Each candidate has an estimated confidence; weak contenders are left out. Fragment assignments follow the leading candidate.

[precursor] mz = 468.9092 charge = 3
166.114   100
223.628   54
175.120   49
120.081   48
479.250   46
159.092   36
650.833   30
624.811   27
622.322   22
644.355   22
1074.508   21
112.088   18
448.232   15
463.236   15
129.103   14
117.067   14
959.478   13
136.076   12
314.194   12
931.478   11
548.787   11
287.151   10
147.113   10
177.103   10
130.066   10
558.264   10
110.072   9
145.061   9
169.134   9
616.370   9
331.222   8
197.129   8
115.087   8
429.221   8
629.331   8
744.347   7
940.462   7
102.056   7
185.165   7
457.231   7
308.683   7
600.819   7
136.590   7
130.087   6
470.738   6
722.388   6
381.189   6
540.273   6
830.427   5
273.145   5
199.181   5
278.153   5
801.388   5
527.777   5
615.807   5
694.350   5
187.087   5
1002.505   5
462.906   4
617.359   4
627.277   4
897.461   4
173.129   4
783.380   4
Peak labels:
* 166.114 = y2++
* 223.628 = y3++
* 175.120 = y1
* 120.081 = immonium F
* 479.250 = y7++
* 159.092 = immonium W
* 650.833 = y10-NH3++
* 622.322 = y9-NH3++
* 644.355 = b6
* 1074.508 = b9
* 112.088 = immonium R-NH3
* 448.232 = b4
* 463.236 = prec-NH3+++
* 117.067 = a2
* 959.478 = b8
* 314.194 = y2-NH3
* 931.478 = a8
* 548.787 = y8-NH3++
* 558.264 = y4-NH3
* 145.061 = b2
* 169.134 = int. PV-CO
* 331.222 = y2
* 197.129 = int. PV
* 429.221 = y3-NH3
* 744.347 = y5-NH3
* 940.462 = y7-NH3
* 102.056 = immonium E
* 470.738 = y7-NH3++
* 381.189 = y5++
* 830.427 = b7
* 273.145 = b5++
* 615.807 = b10++
* 462.906 = prec-H2O+++
* 627.277 = int. PVWED
* 783.380 = int. PVWEDR
What it could be:
* SGFRPVWEDRR, 0.99
Elemental formula: C62H93N21O17 | Calculated mass: 1403.7058 Da | Precursor mass error: -0.0 ppm | Cleavages seen: 8 of 10 | Protein: Eukaryotic translation initiation factor 4E type 3 (FUG_LOCUS122233, A0A2H3HRQ1) | Taxon: Gibberella zeae | Order taken from the database: S1-G2, F3-R4

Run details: Organism of origin: Fusarium graminearum. Recorded for this sample: extract: stress granule-enriched fraction. Digestion: trypsin. The experiment used Q Exactive as its mass spectrometer.